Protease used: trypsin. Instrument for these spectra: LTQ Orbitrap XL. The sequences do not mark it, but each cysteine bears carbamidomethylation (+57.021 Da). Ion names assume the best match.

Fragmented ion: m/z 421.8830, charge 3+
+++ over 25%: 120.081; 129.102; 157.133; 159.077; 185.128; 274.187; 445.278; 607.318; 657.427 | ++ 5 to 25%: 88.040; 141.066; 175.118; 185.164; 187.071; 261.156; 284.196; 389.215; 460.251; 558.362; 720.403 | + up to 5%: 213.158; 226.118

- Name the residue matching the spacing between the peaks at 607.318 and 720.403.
  The interval measures 113.085 and matches leucine or isoleucine (L/I), residue mass 113.084.

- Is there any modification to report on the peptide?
  No.

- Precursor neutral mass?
  1262.627 Da, where the mass equals 3 times (m/z − 1.00728).

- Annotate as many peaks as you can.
  175.118 y1 | 274.187 y2 | 389.215 y3 | 460.251 y4 | 607.318 y5 | 720.403 y6 | 187.071 b2 | 88.040 a1 | 159.077 a2 | 120.081 imm(F)

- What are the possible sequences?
  DANDKLFADVR
How sure: 99%

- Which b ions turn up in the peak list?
  b2.